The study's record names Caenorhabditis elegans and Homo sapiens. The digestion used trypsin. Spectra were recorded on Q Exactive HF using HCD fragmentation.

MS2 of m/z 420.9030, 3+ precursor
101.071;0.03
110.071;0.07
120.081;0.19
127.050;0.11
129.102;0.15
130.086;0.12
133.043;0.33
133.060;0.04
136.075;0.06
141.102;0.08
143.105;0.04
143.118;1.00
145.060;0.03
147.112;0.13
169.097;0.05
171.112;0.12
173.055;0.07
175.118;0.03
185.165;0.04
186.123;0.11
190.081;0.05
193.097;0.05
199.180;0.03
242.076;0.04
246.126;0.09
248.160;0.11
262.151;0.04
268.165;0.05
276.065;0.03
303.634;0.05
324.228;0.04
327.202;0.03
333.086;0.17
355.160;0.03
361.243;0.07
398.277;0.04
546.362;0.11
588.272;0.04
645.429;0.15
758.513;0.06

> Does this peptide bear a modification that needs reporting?
Yes. What should be reported: carbamidomethylation on C5 and carbamidomethylation on K8.

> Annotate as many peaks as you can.
y1 +K at 147.11; y2 +T at 248.16; y3 +I at 361.24; y4 +K[Carbamidomethyl] at 546.36; y5 +V at 645.43; y6 +L at 758.51; b2 +GL at 171.11; y1-H2O at 129.10; y1-NH3 at 130.09; a2 at 143.12; int. GD-CO at 145.06; int. GD at 173.06; int. DC[Carbamidomethyl] at 276.07; int. GDC[Carbamidomethyl] at 333.09; int. LVK[Carbamidomethyl] at 398.28; C(cam) immonium at 133.04

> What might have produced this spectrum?
GLGDC[Carbamidomethyl]LVK[Carbamidomethyl]ITK
Assignment confidence: 90%
Other possibilities: none

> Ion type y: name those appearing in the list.
y1, y2, y3, y4, y5 and y6.

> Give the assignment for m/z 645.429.
The peak at m/z 645.429 is the ion y5, which here means the last 5 residues (VKITK), charge 1+.

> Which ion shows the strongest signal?
m/z 143.118 is labelled a2, which refers to the first 2 residues (GL), charge 1+, minus CO.